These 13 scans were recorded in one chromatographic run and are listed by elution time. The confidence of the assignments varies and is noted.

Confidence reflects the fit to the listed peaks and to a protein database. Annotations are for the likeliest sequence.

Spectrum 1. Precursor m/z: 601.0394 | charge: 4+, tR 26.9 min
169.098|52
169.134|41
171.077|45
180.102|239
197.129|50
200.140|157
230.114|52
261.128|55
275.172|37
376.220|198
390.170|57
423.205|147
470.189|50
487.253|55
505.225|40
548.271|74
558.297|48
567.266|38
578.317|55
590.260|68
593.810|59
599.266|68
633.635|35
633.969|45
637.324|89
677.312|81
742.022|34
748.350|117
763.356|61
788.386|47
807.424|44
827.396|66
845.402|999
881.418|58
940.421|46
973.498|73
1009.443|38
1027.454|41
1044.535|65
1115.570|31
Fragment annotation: 275.172 = y3 +GAK, 376.220 = y4 +T, 548.271 = y6 +GD, 677.312 = y7 +E, 748.350 = y8 +A, 845.402 = y9 +P, 423.205 = y9^2, 973.498 = y10 +K, 487.253 = y10^2, 1044.535 = y11 +A, 1115.570 = y12 +A, 593.810 = y13^2 +A, 637.324 = y14^2 +S, 788.386 = y18^2, 881.418 = y20^2 +GE, 633.635 = y21^3 +H, 763.356 = y24^3 +M[Oxidation]EL, 261.128 = b2 +LM[Oxidation], 390.170 = b3 +E, 940.421 = b9, 1027.454 = b10 +S, 827.396 = b17^2, 200.140 = y2-18, 180.102 = y4-17^2, 197.129 = b2-64, 1009.443 = b10-18, 505.225 = b10-18^2, 599.266 = b12-18^2, 169.098 = internal-PA, 230.114 = internal-SAA, 470.189 = internal-PAEGD, 633.969 = y21^3 13C
Ranking:
  LM[Oxidation]ELHGEGGSTSAAAKPAEGDTGAK: 99%

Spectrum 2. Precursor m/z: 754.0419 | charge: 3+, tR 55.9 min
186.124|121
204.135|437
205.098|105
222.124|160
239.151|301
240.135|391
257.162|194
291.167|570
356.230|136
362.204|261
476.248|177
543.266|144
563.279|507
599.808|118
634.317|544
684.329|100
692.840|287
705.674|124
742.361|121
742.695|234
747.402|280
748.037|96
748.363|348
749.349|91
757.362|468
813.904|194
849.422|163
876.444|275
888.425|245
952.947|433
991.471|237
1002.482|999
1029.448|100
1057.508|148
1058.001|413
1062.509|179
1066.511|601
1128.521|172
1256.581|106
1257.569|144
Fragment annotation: 204.135 = y2 +GK, 291.167 = y3 +S, 362.204 = y4 +A, 476.248 = y5 +N, 563.279 = y6 +S, 634.317 = y7 +A, 747.402 = y8 +L, 876.444 = y9 +E, 991.471 = y10 +D, 1062.509 = y11 +A, 888.425 = y17^2, 952.947 = y18^2 +E, 1002.482 = y19^2 +V, 1066.511 = y20^2 +Q, 257.162 = b2 +KQ, 356.230 = b3 +V, 543.266 = b9^2, 599.808 = b10^2 +L, 692.840 = b12^2 +AD, 757.362 = b13^2 +E, 813.904 = b14^2 +L, 849.422 = b15^2 +A, 1057.508 = b20^2, 186.124 = y2-18, 1058.001 = y20-17^2, 239.151 = b2-18, 240.135 = b2-17, 684.329 = b12-17^2, 748.037 = precursor-18^3, 748.363 = precursor-17^3
Ranking:
  KQVEAERDELADELASNASGK: 99%

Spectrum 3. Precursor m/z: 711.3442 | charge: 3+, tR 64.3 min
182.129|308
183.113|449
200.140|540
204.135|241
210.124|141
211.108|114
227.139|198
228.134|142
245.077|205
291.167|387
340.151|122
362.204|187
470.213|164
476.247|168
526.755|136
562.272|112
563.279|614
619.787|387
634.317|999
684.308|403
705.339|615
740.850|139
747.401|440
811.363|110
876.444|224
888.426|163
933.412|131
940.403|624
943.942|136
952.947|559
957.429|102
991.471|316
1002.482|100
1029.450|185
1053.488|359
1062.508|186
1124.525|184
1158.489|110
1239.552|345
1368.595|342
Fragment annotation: 204.135 = y2 +GK, 291.167 = y3 +S, 362.204 = y4 +A, 476.247 = y5 +N, 563.279 = y6 +S, 634.317 = y7 +A, 747.401 = y8 +L, 876.444 = y9 +E, 991.471 = y10 +D, 1062.508 = y11 +A, 888.426 = y17^2, 952.947 = y18^2 +E, 1002.482 = y19^2 +V, 228.134 = b2 +QV, 957.429 = b8, 943.942 = y18-18^2, 210.124 = b2-18, 211.108 = b2-17, 340.151 = b3-17, 811.363 = b7-17, 940.403 = b8-17, 470.213 = b8-18^2, 1053.488 = b9-17, 526.755 = b9-18^2, 1124.525 = b10-17, 562.272 = b10-18^2, 1239.552 = b11-17, 619.787 = b11-18^2, 1368.595 = b12-17, 684.308 = b12-18^2, 740.850 = b13-18^2, 200.140 = a2, 705.339 = precursor-18^3, 245.077 = internal-DE
Ranking:
  QVEAERDELADELASNASGK: 99%

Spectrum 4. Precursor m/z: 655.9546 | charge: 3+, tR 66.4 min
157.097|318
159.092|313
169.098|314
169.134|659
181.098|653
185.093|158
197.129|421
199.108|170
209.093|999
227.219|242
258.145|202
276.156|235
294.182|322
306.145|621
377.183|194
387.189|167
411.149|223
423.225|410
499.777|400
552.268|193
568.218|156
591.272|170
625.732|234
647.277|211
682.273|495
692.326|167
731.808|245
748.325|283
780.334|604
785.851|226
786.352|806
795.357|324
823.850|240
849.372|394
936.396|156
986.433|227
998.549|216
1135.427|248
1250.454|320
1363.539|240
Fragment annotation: 411.149 = y3 +SC[+45.9877]R, 647.277 = y5 +HV, 748.325 = y6 +T, 849.372 = y7 +T, 986.433 = y8 +H, 1135.427 = y9 +C[+45.9877], 568.218 = y9^2, 1250.454 = y10 +D, 625.732 = y10^2, 1363.539 = y11 +L, 682.273 = y11^2, 731.808 = y12^2 +V, 780.334 = y13^2 +P, 823.850 = y14^2 +S, 157.097 = b2 +VG
Ranking:
  VGYSPVLDC[+45.9877]HTTHVSC[+45.9877]R: 90%

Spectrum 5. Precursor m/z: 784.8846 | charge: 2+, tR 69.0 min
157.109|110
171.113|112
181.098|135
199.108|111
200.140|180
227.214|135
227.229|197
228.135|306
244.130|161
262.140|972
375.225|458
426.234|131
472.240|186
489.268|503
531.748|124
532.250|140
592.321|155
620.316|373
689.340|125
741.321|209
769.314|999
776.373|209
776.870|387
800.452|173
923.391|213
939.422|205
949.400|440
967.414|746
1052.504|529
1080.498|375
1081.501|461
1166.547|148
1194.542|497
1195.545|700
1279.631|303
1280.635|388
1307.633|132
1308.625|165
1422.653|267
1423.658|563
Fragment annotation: 262.140 = y2 +DK, 375.225 = y3 +L, 489.268 = y4 +N, 800.452 = y7 +PTI, 620.316 = b5, 769.314 = b6 +C[+45.9877], 967.414 = b8 +PT, 1080.498 = b9 +I, 1194.542 = b10 +N, 1307.633 = b11 +L, 1422.653 = b12 +D, 244.130 = y2-18, 472.240 = y4-17, 949.400 = b8-18, 531.748 = b9-18^2, 592.321 = a5, 741.321 = a6, 939.422 = a8, 1052.504 = a9, 1166.547 = a10, 1279.631 = a11, 776.373 = precursor-17^2, 171.113 = internal-PT-28, 181.098 = internal-PT-18, 199.108 = internal-PT, 200.140 = internal-IN-28, 228.135 = internal-IN, 426.234 = internal-PTIN, 532.250 = b9-18^2 13C, 776.870 = precursor-17^2 13C, 1081.501 = b9 13C, 1195.545 = b10 13C, 1280.635 = a11 13C
Ranking:
  RNTTFC[+45.9877]PTINLDK: 90%

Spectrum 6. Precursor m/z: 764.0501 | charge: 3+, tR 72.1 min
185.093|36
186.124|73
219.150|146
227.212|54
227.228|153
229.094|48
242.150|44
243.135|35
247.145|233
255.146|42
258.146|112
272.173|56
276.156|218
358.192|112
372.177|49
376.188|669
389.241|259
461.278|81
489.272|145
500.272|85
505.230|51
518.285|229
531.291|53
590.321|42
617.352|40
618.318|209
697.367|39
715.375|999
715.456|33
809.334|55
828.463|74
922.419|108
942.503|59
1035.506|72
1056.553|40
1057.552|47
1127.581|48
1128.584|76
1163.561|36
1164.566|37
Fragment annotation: 272.173 = y2 +PR, 531.291 = y5 +SAT, 618.318 = y6 +S, 715.375 = y7 +P, 358.192 = y7^2, 828.463 = y8 +L, 942.503 = y9 +N, 1056.553 = y10 +N, 1127.581 = y11 +A, 186.124 = b2 +GK, 809.334 = b7, 922.419 = b8 +I, 1035.506 = b9 +L, 1163.561 = b10 +Q, 697.367 = y7-18, 255.146 = b3-18, 185.093 = internal-PS, 229.094 = internal-NN, 242.150 = internal-LQ, 1057.552 = y10 13C, 1164.566 = b10 13C
Ranking:
  GKSEYEDILQANNLPSSATPR: 99%

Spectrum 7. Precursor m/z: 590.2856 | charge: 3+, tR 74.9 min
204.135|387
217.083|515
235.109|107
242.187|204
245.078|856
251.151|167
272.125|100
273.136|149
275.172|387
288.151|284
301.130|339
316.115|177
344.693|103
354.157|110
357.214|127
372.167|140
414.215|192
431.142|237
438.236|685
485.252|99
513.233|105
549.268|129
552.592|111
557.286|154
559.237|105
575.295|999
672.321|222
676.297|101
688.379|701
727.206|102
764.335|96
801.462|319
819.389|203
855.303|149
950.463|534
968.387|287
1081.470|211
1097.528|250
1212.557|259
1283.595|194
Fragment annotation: 204.135 = y2 +GK, 275.172 = y3 +A, 438.236 = y4 +Y, 575.295 = y5 +H, 288.151 = y5^2, 688.379 = y6 +I, 344.693 = y6^2, 801.462 = y7 +I, 950.463 = y8 +C[+45.9877], 1097.528 = y9 +F, 549.268 = y9^2, 1212.557 = y10 +D, 1283.595 = y11 +A, 764.335 = y13^2 +DE, 552.592 = y14^3 +K, 242.187 = b2 +LK, 357.214 = b3 +D, 672.321 = b6 +EAD, 819.389 = b7 +F, 968.387 = b8 +C[+45.9877], 1081.470 = b9 +I, 217.083 = internal-DE-28, 235.109 = internal-YA, 245.078 = internal-DE, 251.151 = internal-IH, 273.136 = internal-HY-28, 301.130 = internal-HY, 316.115 = internal-DEA, 372.167 = internal-HYA, 414.215 = internal-IHY, 431.142 = internal-DEAD, 485.252 = internal-IHYA, 513.233 = internal-C[+45.9877]IIH
Ranking:
  LKDEADFC[+45.9877]IIHYAGK: 90%

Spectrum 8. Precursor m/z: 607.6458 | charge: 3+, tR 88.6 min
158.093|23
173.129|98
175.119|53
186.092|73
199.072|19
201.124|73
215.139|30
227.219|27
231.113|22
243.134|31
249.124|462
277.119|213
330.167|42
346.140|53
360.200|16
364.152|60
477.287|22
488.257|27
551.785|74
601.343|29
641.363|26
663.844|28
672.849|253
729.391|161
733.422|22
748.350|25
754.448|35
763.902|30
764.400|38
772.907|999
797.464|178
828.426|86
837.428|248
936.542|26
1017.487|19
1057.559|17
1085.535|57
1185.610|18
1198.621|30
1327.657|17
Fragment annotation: 175.119 = y1 +R, 360.200 = y3 +QG, 488.257 = y4 +Q, 601.343 = y5 +L, 797.464 = y7 +PV, 477.287 = y8^2 +R, 551.785 = y9^2 +C[+45.9877], 672.849 = y11^2 +EL, 729.391 = y12^2 +L, 772.907 = y13^2 +S, 837.428 = y14^2 +E, 277.119 = b2 +FE, 364.152 = b3 +S, 158.093 = y1-17, 936.542 = y8-17, 1085.535 = y9-17, 1198.621 = y10-17, 1327.657 = y11-17, 663.844 = y11-18^2, 763.902 = y13-18^2, 764.400 = y13-17^2, 828.426 = y14-18^2, 346.140 = b3-18, 249.124 = a2, 173.129 = internal-SL-28, 201.124 = internal-SL, 215.139 = internal-LE-28, 243.134 = internal-LE, 330.167 = internal-ESL
Ranking:
  FESLELC[+45.9877]RPVLQQGR: 90%

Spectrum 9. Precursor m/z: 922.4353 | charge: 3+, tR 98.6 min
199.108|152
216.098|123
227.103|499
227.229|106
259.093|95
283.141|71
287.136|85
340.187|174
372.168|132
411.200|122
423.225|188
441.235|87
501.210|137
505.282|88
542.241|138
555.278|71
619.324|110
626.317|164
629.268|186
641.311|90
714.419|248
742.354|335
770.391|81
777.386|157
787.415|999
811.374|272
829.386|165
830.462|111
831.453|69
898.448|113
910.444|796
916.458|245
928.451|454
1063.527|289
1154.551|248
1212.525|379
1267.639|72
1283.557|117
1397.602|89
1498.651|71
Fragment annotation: 505.282 = y4, 619.324 = y5 +N, 787.415 = y7 +PA, 916.458 = y8 +E, 1063.527 = y9 +F, 1212.525 = y10 +C[+45.9877], 1283.557 = y11 +A, 1397.602 = y12 +N, 1498.651 = y13 +T, 372.168 = b3 +AYH, 501.210 = b4 +E, 629.268 = b5 +Q, 742.354 = b6 +L, 829.386 = b7 +S, 928.451 = b8 +V, 1154.551 = b10 +PE, 1267.639 = b11 +I, 777.386 = b14^2 +TNA, 770.391 = y7-17, 898.448 = y8-18, 811.374 = b7-18, 910.444 = b8-18, 199.108 = internal-PE-28, 216.098 = internal-TN, 227.103 = internal-PE, 283.141 = internal-PAN, 287.136 = internal-TNA, 340.187 = internal-PEI, 411.200 = internal-PANQ, 441.235 = internal-PEIT, 542.241 = internal-PANQM, 555.278 = internal-PEITN, 626.317 = internal-PEITNA, 641.311 = internal-PANQMV
Ranking:
  AYHEQLSVPEITNAC[+45.9877]FEPANQMVK: 90%

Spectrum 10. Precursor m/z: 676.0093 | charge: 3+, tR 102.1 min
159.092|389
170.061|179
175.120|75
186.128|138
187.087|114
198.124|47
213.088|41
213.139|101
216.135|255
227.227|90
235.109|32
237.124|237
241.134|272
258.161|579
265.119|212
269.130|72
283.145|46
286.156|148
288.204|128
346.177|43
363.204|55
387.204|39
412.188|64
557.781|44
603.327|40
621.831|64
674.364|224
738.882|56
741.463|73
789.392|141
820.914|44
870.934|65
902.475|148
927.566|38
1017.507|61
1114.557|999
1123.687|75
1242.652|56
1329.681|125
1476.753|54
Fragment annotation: 175.120 = y1 +R, 288.204 = y2 +L, 603.327 = y4 +WE, 674.364 = y5 +A, 789.392 = y6 +D, 902.475 = y7 +I, 1017.507 = y8 +D, 1114.557 = y9 +P, 557.781 = y9^2, 1242.652 = y10 +K, 621.831 = y10^2, 1329.681 = y11 +S, 1476.753 = y12 +F, 738.882 = y12^2, 870.934 = y14^2 +TY, 286.156 = b2 +WV, 387.204 = b3 +T, 258.161 = a2, 198.124 = internal-SK-18, 213.088 = internal-PD, 216.135 = internal-SK, 235.109 = internal-FS, 237.124 = internal-TY-28, 265.119 = internal-TY, 363.204 = internal-FSK, 412.188 = internal-TYF, 159.092 = immonium W
Ranking:
  WVTYFSKPDIDAWELR: 50%
  WVTYFSKPDLDAWELR: 50%
Leucine and isoleucine cannot be told apart here.

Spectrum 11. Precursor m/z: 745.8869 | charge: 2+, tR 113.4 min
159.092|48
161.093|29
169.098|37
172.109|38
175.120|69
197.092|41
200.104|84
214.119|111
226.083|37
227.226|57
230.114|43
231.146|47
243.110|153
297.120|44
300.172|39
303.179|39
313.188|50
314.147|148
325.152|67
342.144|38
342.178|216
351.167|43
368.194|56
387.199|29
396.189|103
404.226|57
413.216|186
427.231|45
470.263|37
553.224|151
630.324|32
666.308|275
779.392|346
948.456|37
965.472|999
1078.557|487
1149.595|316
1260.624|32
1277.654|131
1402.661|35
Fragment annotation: 175.120 = y1 +R, 303.179 = y3 +GA, 404.226 = y4 +T, 553.224 = y5 +C[+45.9877], 666.308 = y6 +L, 779.392 = y7 +L, 965.472 = y8 +W, 1078.557 = y9 +I, 1149.595 = y10 +A, 1277.654 = y11 +Q, 214.119 = b2 +VN, 342.178 = b3 +Q, 413.216 = b4 +A, 387.199 = y4-17, 1260.624 = y11-17, 630.324 = y11-18^2, 197.092 = b2-17, 325.152 = b3-17, 396.189 = b4-17, 172.109 = internal-QA-28, 200.104 = internal-QA, 230.114 = internal-TGA, 243.110 = internal-NQ, 300.172 = internal-IW, 313.188 = internal-QAI, 314.147 = internal-NQA, 427.231 = internal-NQAI, 159.092 = immonium W
Ranking:
  VNQAIWLLC[+45.9877]TGAR: 90%

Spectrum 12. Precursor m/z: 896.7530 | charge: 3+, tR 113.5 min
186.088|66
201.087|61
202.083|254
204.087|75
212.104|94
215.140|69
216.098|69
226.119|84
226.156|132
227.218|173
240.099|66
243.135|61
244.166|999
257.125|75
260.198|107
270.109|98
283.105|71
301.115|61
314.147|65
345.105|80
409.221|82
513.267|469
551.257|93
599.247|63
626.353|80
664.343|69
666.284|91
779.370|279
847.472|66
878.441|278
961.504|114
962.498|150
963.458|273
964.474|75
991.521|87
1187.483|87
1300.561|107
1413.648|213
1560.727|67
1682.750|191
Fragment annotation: 244.166 = y2 +PK, 513.267 = y5 +PGD, 626.353 = y6 +L, 963.458 = y16^2, 202.083 = b2 +SN, 226.156 = y2-18, 599.247 = b7-17, 186.088 = internal-GQ, 216.098 = internal-NT, 226.119 = internal-PQ, 257.125 = internal-GQA, 270.109 = internal-PGD, 314.147 = internal-GGQA
Ranking:
  SNTGGQAFPQC[+45.9877]VFDHWQILPGDPK: 60%
Probably mixed in: LGEHNIDVLEGNEQFINAAKIITHPNFNGNTLDNDIMLIK/5 at m/z 895.86, with 260.198 = y2, 551.257 = b5, 664.343 = b6, 779.370 = b7, 878.441 = b8, 961.504 = y8, 991.521 = b9

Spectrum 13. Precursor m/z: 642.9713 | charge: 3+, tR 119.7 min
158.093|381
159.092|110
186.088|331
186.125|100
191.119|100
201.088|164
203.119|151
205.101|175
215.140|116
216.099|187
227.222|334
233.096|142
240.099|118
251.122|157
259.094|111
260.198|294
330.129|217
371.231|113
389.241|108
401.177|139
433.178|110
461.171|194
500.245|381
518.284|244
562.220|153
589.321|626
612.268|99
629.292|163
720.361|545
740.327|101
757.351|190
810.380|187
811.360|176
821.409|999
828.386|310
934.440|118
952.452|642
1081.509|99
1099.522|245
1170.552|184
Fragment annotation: 260.198 = y2 +IK, 389.241 = y3 +E, 518.284 = y4 +E, 589.321 = y5 +A, 720.361 = y6 +M, 821.409 = y7 +T, 952.452 = y8 +M, 1099.522 = y9 +F, 1170.552 = y10 +A, 186.088 = b2 +NA, 401.177 = b4 +TN, 500.245 = b5 +V, 629.292 = b6 +E, 757.351 = b7 +Q, 828.386 = b8 +A, 371.231 = y3-18, 934.440 = y8-18, 1081.509 = y9-18, 612.268 = b6-17, 740.327 = b7-17, 810.380 = b8-18, 811.360 = b8-17, 158.093 = a2, 201.088 = internal-AE, 205.101 = internal-MT-28, 216.099 = internal-TN, 233.096 = internal-MT, 259.094 = internal-EE, 330.129 = internal-AEE, 433.178 = internal-TMAE, 461.171 = internal-MAEE
Ranking:
  NATNVEQAFMTMAEEIK: 99%

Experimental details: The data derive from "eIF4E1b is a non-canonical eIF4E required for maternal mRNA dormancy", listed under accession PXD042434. Material from Danio rerio was analysed. Protease for the digest: trypsin. The data were collected using HCD fragmentation.